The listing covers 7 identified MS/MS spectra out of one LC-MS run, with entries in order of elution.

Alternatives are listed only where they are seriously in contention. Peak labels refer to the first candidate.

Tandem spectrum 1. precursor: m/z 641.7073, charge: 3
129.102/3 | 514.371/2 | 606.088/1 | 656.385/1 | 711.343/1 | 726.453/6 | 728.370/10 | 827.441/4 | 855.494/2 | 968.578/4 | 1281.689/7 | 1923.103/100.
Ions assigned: 514.371 y4, 726.453 y6 +PD, 855.494 y7 +E, 968.578 y8 +L, 728.370 b6, 827.441 b7 +V, 711.343 b6-NH3, 1923.103 precursor
Best hit: RQISQDVKLEPDILLR
Confidence: 90%
PTMs: none
Formula: C84H147N25O26
Explained intensity: 92%

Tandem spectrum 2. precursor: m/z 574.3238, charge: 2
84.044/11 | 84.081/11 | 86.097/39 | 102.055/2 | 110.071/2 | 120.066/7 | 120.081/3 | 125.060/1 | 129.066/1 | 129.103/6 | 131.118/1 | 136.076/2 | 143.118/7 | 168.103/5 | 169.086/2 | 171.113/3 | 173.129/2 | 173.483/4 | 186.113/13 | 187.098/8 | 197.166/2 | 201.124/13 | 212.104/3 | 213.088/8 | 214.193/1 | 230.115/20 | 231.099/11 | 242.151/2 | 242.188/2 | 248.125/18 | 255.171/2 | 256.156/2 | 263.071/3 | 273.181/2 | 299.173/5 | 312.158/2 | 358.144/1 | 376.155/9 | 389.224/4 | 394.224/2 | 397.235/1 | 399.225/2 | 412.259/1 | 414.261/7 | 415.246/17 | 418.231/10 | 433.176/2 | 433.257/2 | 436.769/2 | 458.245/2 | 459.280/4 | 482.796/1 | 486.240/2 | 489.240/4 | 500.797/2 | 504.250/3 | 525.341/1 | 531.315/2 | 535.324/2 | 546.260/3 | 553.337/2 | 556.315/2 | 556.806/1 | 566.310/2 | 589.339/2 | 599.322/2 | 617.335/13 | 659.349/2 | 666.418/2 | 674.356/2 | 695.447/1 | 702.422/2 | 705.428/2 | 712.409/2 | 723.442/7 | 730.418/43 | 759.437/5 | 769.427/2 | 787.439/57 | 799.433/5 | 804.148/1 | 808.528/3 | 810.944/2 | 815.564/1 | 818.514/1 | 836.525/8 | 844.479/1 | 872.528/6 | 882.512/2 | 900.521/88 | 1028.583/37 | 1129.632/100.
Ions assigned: 120.066 y1 +T, 248.125 y2 +Q, 418.231 y4 +GI, 531.315 y5 +I, 242.188 b2 +KI, 389.224 b3 +M[Oxidation], 504.250 b4 +D, 617.335 b5 +L, 730.418 b6 +I, 787.439 b7 +G, 394.224 b7^2, 900.521 b8 +I, 1028.583 b9 +Q, 102.055 y1-H2O, 230.115 y2-H2O, 231.099 y2-NH3, 486.240 b4-H2O, 553.337 b5-CH4SO, 599.322 b5-H2O, 666.418 b6-CH4SO, 712.409 b6-H2O, 723.442 b7-CH4SO, 769.427 b7-H2O, 836.525 b8-CH4SO, 882.512 b8-H2O, 214.193 a2, 589.339 a5, 702.422 a6, 872.528 a8, 143.118 int(IG-CO), 171.113 int(IG), 242.151 int(IQ), 263.071 int(M[Oxidation]D), 299.173 int(GIQ), 376.155 int(IM[Oxidation]D), 399.225 int(DLIG), 412.259 int(IGIQ), 489.240 int(IM[Oxidation]DL), 84.044 imm Q-NH3, 84.081 imm K-NH3, 86.097 imm L/I
Best hit: KIM[Oxidation]DLIGIQT
Confidence: 99%
PTMs: oxidation on M3
Formula: C50H90N12O16S
Explained intensity: 63%

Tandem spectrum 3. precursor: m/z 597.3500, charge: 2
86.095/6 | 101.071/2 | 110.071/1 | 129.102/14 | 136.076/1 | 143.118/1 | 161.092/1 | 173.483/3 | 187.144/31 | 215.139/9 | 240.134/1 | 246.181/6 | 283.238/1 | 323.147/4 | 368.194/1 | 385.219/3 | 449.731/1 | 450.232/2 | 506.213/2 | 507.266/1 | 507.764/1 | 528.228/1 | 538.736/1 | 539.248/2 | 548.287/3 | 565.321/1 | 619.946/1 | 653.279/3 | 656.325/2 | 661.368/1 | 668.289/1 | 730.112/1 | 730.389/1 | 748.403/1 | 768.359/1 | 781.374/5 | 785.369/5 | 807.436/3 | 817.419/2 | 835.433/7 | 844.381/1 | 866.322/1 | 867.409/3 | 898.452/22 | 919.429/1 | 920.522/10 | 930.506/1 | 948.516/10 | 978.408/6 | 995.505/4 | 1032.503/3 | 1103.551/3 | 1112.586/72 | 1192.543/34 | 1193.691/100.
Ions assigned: 246.181 y2 +KV, 385.219 b3 +RLD, 548.287 b4 +Y, 661.368 b5 +L, 748.403 b6 +S, 835.433 b7 +S, 948.516 b8 +L, 368.194 b3-NH3, 730.389 b6-H2O, 817.419 b7-H2O, 930.506 b8-H2O, 807.436 a7, 920.522 a8, 1193.691 precursor, 86.095 imm L/I, 136.076 imm Y
Best hit: RLDYLSSLKV
Confidence: 90%
PTMs: none
Formula: C54H92N14O16
Explained intensity: 38%

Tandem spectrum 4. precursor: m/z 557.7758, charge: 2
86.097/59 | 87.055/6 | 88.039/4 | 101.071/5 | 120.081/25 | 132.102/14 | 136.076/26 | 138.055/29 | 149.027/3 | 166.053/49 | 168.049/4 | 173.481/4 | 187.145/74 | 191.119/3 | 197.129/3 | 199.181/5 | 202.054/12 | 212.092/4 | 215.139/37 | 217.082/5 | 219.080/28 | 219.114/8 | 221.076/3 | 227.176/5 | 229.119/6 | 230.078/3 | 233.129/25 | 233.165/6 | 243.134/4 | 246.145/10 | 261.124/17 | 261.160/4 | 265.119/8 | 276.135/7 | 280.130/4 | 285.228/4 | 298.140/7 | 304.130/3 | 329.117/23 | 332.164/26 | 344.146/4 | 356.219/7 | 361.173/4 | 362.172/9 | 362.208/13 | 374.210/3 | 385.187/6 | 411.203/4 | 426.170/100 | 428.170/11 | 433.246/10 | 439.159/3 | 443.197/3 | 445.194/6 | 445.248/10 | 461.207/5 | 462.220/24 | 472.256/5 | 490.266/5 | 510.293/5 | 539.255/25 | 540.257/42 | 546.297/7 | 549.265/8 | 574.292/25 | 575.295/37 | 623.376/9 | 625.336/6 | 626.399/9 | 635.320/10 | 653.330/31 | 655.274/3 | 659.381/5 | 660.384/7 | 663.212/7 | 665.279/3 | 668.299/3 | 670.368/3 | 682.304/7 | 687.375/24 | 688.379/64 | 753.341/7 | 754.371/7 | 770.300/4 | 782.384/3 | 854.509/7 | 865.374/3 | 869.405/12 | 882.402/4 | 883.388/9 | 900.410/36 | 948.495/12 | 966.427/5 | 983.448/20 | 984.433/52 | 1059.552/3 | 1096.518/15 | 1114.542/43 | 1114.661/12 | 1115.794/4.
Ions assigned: 132.102 y1 +L, 246.145 y2 +N, 361.173 y3 +D, 462.220 y4 +T, 682.304 y6 +GY, 753.341 y7 +A, 900.410 y8 +F, 215.139 b2 +TL, 362.208 b3 +F, 433.246 b4 +A, 490.266 b5 +G, 653.330 b6 +Y, 754.371 b7 +T, 869.405 b8 +D, 983.448 b9 +N, 229.119 y2-NH3, 344.146 y3-NH3, 445.194 y4-NH3, 665.279 y6-NH3, 882.402 y8-H2O, 883.388 y8-NH3, 197.129 b2-H2O, 472.256 b5-H2O, 635.320 b6-H2O, 966.427 b9-NH3, 187.145 a2, 625.336 a6, 549.265 precursor-NH3^2, 1114.542 precursor, 276.135 int(FAG), 86.097 imm L/I, 87.055 imm N, 88.039 imm D, 120.081 imm F, 136.076 imm Y
Best hit: TLFAGYTDNL
Confidence: 99%
PTMs: none
Formula: C51H75N11O17
Explained intensity: 39%

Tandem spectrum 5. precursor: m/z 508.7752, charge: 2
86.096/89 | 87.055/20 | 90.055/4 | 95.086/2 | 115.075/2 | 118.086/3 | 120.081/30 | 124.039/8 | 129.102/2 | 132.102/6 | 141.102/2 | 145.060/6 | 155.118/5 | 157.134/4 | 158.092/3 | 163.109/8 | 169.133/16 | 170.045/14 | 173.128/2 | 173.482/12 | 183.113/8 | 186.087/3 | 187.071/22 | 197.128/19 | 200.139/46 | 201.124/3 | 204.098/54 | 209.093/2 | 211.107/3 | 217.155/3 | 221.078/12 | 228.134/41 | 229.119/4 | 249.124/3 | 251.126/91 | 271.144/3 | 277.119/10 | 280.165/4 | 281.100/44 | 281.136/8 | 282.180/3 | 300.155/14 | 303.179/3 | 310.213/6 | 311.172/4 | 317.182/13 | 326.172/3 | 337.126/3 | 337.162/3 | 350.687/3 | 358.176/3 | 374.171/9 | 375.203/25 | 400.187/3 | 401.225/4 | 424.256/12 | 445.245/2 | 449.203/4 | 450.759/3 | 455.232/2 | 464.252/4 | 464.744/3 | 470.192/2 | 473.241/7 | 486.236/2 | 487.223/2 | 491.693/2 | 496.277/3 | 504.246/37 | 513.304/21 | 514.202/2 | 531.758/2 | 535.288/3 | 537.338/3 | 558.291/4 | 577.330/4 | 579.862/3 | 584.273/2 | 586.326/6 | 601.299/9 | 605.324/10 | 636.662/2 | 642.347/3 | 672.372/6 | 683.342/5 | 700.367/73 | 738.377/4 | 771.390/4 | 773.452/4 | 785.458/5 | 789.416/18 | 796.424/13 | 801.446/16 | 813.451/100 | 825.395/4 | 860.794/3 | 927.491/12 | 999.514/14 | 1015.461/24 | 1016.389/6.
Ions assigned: 90.055 y1 +A, 204.098 y2 +N, 317.182 y3 +I, 513.304 y5 +PV, 642.347 y6 +E, 789.416 y7 +F, 228.134 b2 +NL, 375.203 b3 +F, 504.246 b4 +E, 601.299 b5 +P, 700.367 b6 +V, 813.451 b7 +I, 927.491 b8 +N, 186.087 y2-H2O, 187.071 y2-NH3, 300.155 y3-NH3, 496.277 y5-NH3, 211.107 b2-NH3, 358.176 b3-NH3, 486.236 b4-H2O, 487.223 b4-NH3, 584.273 b5-NH3, 683.342 b6-NH3, 796.424 b7-NH3, 87.055 a1, 200.139 a2, 672.372 a6, 785.458 a7, 169.133 int(PV-CO), 197.128 int(PV), 249.124 int(FE-CO), 277.119 int(FE), 310.213 int(PVI), 326.172 int(EPV), 374.171 int(FEP), 424.256 int(PVIN), 473.241 int(FEPV), 86.096 imm L/I, 120.081 imm F
Best hit: NLFEPVINA
Confidence: 99%
PTMs: none
Formula: C47H73N11O14
Explained intensity: 64%

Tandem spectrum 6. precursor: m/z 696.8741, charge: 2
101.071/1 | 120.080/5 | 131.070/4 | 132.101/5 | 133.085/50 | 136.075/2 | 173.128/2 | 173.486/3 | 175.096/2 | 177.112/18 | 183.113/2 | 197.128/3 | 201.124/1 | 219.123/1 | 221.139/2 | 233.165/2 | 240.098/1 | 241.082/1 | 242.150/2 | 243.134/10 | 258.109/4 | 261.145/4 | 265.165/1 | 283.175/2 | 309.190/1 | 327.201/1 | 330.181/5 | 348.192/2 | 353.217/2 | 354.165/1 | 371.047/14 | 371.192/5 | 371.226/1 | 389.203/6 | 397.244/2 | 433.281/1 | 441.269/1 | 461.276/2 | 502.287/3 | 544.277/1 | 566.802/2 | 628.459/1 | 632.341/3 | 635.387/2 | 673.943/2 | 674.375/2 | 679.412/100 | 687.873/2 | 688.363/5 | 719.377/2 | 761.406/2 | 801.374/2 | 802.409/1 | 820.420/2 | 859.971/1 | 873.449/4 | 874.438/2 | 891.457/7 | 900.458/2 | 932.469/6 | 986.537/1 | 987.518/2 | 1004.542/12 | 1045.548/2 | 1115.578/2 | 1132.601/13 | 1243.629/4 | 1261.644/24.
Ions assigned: 132.101 y1 +L, 261.145 y2 +E, 389.203 y3 +Q, 502.287 y4 +I, 674.375 y6 +TA, 761.406 y7 +S, 932.469 y9 +GN, 1045.548 y10 +I, 201.124 b2 +VT, 348.192 b3 +F, 461.276 b4 +I, 632.341 b6 +GN, 719.377 b7 +S, 820.420 b8 +T, 891.457 b9 +A, 1004.542 b10 +I, 1132.601 b11 +Q, 1261.644 b12 +E, 243.134 y2-H2O, 371.192 y3-H2O, 183.113 b2-H2O, 330.181 b3-H2O, 802.409 b8-H2O, 873.449 b9-H2O, 874.438 b9-NH3, 986.537 b10-H2O, 987.518 b10-NH3, 1115.578 b11-NH3, 1243.629 b12-H2O, 173.128 a2, 433.281 a4, 687.873 precursor-H2O^2, 688.363 precursor-NH3^2, 101.071 imm Q, 120.080 imm F
Best hit: VTFIGNSTAIQEL
Confidence: 99%
PTMs: none
Formula: C62H101N15O21
Explained intensity: 40%

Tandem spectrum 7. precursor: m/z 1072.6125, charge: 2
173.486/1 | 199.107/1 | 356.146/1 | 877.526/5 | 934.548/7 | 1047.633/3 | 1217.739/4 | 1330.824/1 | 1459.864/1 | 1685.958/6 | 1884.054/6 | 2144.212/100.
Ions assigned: 877.526 y8, 934.548 y9 +G, 1047.633 y10 +L, 1217.739 y12 +GL, 1330.824 y13 +L, 1459.864 y14 +E, 1685.958 y16 +PE, 1884.054 y18 +PT, 2144.212 precursor, 356.146 int(PEE)
Best hit: FLPTPEELGLLGPPRPQVLA
Confidence: 90%
PTMs: none
Formula: C101H162N24O27
Explained intensity: 98%

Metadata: The sample was sourced from Homo sapiens. Sample conditions: run type: fraction series; strain: SK-N-MC expressing HLA-A*02:01; material: cells; health: Ewing sarcoma; treatment: untreated; extract: HLA class I peptides (bb7.2 immunoprecipitation); fraction: 6. No enzymatic digestion preceded the measurement of these peptides. The peptides were measured on Orbitrap Fusion.